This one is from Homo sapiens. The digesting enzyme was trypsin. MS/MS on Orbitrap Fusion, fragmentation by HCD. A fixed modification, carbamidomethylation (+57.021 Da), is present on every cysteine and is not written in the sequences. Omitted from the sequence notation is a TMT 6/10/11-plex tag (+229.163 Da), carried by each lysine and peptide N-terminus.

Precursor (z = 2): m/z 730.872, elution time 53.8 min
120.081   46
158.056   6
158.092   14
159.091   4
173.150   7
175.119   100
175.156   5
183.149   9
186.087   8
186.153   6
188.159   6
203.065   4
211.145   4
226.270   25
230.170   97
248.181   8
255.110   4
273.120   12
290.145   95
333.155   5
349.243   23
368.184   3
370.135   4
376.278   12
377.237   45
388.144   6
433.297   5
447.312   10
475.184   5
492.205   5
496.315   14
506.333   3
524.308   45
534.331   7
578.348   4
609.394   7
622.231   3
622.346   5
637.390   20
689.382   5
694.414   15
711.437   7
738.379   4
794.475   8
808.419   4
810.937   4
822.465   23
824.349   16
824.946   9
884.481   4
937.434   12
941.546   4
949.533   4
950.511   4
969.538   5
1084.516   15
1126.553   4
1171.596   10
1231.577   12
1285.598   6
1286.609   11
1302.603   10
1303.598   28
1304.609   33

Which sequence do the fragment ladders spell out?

Precursor m/z 730.872, charge 2+, neutral mass 1459.729 Da.

Stepping through the y ions from the C-terminus, beginning from water plus a proton (19.018):
y1 175.119: +156.101 = R
y2 290.145: +115.026 = D
y4 492.205: +202.060 = a mass that would fit A + M, or D + S
y? 824.349: +332.144 = an unassigned stretch
y? 937.434: +113.085 = L/I
y? 1084.516: +147.082 = F
From: last y ion; to: whole peptide (MH+); difference: 376.22 = F with the terminal +229.16

b ladder, read from the N-terminal end, beginning with a proton (1.007):
b1 377.237: +376.230 = F with the terminal +229.16
b2 524.308: +147.071 = F
b3 637.390: +113.082 = L/I
b4 694.414: +57.024 = G
b5 822.465: +128.051 = Q
b6 969.538: +147.073 = F
b8 1171.596: +202.058 = a mass that would fit A + M, or D + S
b9 1286.609: +115.013 = D
Whole peptide (MH+, less water) minus the last b ion: 156.12 = R

That gives FFLGQF<gap 202.058>DR; these steps do not settle the rest. Mass does not tell L from I, so L stands for either.

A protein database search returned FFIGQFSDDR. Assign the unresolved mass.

The gap of 202.058 is SD, calculated 202.059.
Whole peptide: calculated 1459.730 Da, measured 1459.729.

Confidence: confident, 99%
Explained peaks: y1 175.119, y2 290.145, y4 492.205, y7 824.349, y8 937.434, y9 1084.516, b1 377.237, b2 524.308, b3 637.390, b4 694.414, b5 822.465, b6 969.538, b8 1171.596, b9 1286.609, y1-NH3 158.092, y2-NH3 273.120, y3-NH3 388.144, y4-NH3 475.184, a1 349.243, a2 496.315, a3 609.394, a5 794.475, a6 941.546, int GQ 186.087, int SD 203.065, int GQF 333.155, immonium F 120.081, intact tag 230.170